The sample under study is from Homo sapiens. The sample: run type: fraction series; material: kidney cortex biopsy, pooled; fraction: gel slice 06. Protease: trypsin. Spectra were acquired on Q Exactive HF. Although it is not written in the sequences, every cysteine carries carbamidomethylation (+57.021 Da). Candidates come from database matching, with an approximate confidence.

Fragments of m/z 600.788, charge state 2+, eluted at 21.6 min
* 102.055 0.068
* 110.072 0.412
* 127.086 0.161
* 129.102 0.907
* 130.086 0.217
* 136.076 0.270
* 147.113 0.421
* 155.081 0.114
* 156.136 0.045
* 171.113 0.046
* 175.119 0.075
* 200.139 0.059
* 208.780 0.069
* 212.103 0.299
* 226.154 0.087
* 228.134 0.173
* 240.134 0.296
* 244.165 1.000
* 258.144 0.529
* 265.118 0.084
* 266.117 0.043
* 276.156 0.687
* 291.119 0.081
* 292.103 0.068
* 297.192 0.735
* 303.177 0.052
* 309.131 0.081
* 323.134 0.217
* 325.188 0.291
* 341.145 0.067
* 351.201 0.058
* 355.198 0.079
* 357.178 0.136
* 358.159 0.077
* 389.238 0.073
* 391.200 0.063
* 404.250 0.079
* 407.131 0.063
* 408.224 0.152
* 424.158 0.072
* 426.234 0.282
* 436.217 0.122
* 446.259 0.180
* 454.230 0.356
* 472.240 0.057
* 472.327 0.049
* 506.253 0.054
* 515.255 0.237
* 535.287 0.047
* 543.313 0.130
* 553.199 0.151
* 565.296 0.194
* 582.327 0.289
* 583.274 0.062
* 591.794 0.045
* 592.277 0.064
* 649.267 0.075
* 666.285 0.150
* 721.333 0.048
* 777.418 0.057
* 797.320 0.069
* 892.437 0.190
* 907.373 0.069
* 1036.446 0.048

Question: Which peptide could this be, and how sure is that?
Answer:
* GNHDELMKEK [almost certain]

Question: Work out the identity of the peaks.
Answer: 129.10 (y1-H2O), 276.16 (y2), 258.14 (y2-H2O), 147.11 (y1), 110.07 (immonium H), 515.26 (y8^2), 130.09 (y1-NH3), 892.44 (y7), 553.20 (b5), 666.29 (b6), 309.13 (b3), 291.12 (b3-H2O), 404.25 (y3), 358.16 (int DEL), 424.16 (b4), 797.32 (b7), 292.10 (b3-NH3), 102.06 (immonium E), 592.28 (parent-NH3^2), 407.13 (b4-NH3), 777.42 (y6), 506.25 (y8-H2O^2), 1036.45 (b9-H2O), 535.29 (y4)

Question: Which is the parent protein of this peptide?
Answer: ATP-dependent translocase ABCB1 (ABCB1, P08183), residues 610 to 619.

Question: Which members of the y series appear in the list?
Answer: y1, y2, y3, y4, y6, y7 and y8.